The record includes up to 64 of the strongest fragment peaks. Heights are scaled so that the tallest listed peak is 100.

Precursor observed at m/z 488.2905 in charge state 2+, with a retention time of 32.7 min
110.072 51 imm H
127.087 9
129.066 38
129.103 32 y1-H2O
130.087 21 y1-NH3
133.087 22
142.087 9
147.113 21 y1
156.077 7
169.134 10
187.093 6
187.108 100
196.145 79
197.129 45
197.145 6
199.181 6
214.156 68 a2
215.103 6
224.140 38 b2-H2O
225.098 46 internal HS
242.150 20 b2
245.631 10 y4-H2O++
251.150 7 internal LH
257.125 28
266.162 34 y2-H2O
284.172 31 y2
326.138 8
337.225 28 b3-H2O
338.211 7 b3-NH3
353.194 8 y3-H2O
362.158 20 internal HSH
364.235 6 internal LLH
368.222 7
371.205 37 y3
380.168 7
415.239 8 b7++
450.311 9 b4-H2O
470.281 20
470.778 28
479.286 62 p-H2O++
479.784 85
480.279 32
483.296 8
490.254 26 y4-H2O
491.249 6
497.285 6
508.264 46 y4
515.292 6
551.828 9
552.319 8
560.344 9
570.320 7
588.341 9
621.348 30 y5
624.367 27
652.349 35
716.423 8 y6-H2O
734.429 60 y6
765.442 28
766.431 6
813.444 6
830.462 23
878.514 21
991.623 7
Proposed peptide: QILLHSHK (near certain, 99%)
Mods: none
Molecular formula: C44H74N14O11
Theoretical neutral mass: 974.5661 Da
Intensity explained: 49%
Backbone bonds with an ion: 6 of 7
Protein match: Cytosolic non-specific dipeptidase (CNDP2, Q96KP4)
Species: Homo sapiens

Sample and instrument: Sample: Homo sapiens. Fragmentation mode: HCD.